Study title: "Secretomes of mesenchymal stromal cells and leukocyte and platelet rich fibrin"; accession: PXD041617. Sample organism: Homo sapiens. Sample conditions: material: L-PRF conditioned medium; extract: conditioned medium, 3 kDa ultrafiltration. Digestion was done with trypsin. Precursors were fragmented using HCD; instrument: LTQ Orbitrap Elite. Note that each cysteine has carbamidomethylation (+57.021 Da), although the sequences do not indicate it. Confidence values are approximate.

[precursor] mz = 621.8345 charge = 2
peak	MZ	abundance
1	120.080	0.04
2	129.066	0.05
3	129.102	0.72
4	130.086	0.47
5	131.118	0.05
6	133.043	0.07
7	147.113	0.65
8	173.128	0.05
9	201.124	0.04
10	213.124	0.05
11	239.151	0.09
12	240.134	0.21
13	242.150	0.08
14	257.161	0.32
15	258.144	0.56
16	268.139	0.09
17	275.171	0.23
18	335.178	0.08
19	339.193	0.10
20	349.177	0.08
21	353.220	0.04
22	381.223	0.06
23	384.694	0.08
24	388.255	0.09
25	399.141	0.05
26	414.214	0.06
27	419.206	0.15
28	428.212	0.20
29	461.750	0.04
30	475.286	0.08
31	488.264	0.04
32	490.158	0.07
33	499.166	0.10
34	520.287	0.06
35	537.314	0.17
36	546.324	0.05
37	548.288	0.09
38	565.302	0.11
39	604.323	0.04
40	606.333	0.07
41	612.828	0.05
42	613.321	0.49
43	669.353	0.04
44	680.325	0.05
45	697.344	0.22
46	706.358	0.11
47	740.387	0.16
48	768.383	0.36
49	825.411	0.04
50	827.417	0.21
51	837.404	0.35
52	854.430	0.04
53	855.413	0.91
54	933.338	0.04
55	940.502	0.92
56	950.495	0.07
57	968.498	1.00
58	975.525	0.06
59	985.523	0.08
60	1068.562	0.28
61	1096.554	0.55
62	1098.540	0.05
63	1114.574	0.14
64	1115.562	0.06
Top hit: [Gln->pyro-Glu]-QRLRCASIQK
Est. probability: 90%
Calculated mass: 1241.6663 Da | Mass error: -9.5 ppm | Share of listed intensity explained: 82% | Bonds covered: 8 of 9 | From protein: Albumin (ALB, P02769) | Location: 219-228 | Organism: Bos taurus | Measured neutral mass: 1241.654 Da | Residues the ladder does not order: Q1-R2
Interpreted peaks: b8 at 968.50, a8 at 940.50, b7 at 855.41, y1-H2O at 129.10, y1 at 147.11, y2-NH3 at 258.14, b9 at 1096.55, p-NH3 2+ at 613.32, y1-NH3 at 130.09, b6 at 768.38, b7-H2O at 837.40, a9 at 1068.56, y2 at 275.17, b5 at 697.34, a7 at 827.42, b7 2+ at 428.21, b4 at 537.31, a6 at 740.39, b7-H2O 2+ at 419.21, y6 at 706.36, y3 at 388.26, b2 at 268.14, b5 2+ at 349.18, y4 at 475.29, int(IQ) at 242.15, b6 2+ at 384.69, immonium C(cam) at 133.04, b8-H2O at 950.50, b4-NH3 at 520.29, y8 at 975.53, b3 at 381.22, y5 at 546.32, p-H2O 2+ at 612.83, b5-NH3 at 680.33, a3 at 353.22, y8 2+ at 488.26, a5 at 669.35